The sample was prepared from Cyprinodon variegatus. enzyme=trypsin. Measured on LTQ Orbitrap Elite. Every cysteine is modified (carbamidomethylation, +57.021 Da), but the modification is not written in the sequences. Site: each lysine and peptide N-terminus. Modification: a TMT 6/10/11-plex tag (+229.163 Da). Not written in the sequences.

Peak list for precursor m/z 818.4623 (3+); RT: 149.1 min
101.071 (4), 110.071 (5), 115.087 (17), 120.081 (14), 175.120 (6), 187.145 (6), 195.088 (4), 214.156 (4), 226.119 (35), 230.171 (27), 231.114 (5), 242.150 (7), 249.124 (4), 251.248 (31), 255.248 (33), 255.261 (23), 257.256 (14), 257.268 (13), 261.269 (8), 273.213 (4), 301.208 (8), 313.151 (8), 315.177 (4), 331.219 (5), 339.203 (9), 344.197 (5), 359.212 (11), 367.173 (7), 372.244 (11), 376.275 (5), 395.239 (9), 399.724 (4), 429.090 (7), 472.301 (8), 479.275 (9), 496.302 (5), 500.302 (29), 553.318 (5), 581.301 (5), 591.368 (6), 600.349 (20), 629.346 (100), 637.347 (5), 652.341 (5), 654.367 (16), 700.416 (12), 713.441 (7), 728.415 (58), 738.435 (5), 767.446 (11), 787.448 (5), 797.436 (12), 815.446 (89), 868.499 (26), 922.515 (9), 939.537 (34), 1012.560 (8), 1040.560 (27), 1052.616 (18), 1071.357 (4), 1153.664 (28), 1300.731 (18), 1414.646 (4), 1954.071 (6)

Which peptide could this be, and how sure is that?
AAQEVSPQLFTIATLTGHAIR, almost certain, 99%

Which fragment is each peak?
| m/z | ion |
|---|---|
| 101.071 | imm. Q |
| 110.071 | imm. H |
| 120.081 | imm. F |
| 175.120 | y1+ |
| 195.088 | internal-GH |
| 214.156 | internal-QL-CO |
| 226.119 | internal-PQ |
| 230.171 | whole tag |
| 231.114 | internal-FT-H2O |
| 242.150 | internal-QL |
| 249.124 | internal-FT |
| 273.213 | a1+ |
| 301.208 | b1+ |
| 313.151 | internal-SPQ |
| 339.203 | internal-PQL |
| 367.173 | internal-TGHA |
| 372.244 | b2+ |
| 472.301 | a3+ |
| 479.275 | y4-NH3+ |
| 496.302 | y4+ |
| 500.302 | b3+ |
| 553.318 | y5+ |
| 629.346 | b4+ |
| 637.347 | y6-NH3+ |
| 654.367 | y6+ |
| 700.416 | a5+ |
| 728.415 | b5+ |
| 767.446 | y7+ |
| 787.448 | a6+ |
| 797.436 | b6-H2O+ |
| 815.446 | b6+ |
| 868.499 | y8+ |
| 922.515 | y9-NH3+ |
| 939.537 | y9+ |
| 1012.560 | a8+ |
| 1040.560 | b8+ |
| 1052.616 | y10+ |
| 1954.071 | y18+ |

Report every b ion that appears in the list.
b1, b2, b3, b4, b5, b6 and b8.

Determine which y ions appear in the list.
y1, y4, y5, y6, y7, y8, y9, y10 and y18.

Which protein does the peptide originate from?
Zgc:152830 (A0A3Q2CDE8), residues 365 to 385; the same sequence is also encoded elsewhere (other genes: 1).